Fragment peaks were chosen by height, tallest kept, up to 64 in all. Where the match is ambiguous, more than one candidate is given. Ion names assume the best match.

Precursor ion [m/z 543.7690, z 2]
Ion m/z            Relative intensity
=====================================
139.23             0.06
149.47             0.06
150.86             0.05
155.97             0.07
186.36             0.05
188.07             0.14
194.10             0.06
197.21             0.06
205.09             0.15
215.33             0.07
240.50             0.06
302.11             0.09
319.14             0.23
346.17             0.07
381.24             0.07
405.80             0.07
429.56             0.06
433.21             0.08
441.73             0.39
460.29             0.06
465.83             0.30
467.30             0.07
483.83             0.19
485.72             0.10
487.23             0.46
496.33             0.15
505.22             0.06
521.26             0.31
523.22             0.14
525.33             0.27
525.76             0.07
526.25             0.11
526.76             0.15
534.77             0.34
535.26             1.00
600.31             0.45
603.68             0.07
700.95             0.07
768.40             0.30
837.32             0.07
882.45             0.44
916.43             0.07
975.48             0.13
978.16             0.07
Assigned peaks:
* 205.09 = y1
* 319.14 = y2
* 487.23 = y4
* 916.43 = y8
* 600.31 = b6
* 768.40 = b8
* 882.45 = b9
* 441.73 = b9^2
* 302.11 = y2-NH3
* 433.21 = b9-NH3^2
* 534.77 = parent-H2O^2
* 535.26 = parent-NH3^2
Interpretation: AVREGSPANW
Confidence: very likely, 90%
Modified residues: none | Error: -1.8 ppm | Bond coverage: 4 of 9 | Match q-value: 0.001 | From protein: Actin-like protein 6A (ACTL6A, O96019) | Protein positions: 228-237 | Precursor neutral mass: 1085.523 Da

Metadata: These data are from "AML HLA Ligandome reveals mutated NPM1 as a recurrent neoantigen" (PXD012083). The sample material stems from Homo sapiens. The sample: material: peripheral blood mononuclear cells; clinical group: acute myeloid leukemia; extract: HLA-bound peptides (immunoprecipitation). Digestion protocol: none (no protease). Peptide fragmentation: CID.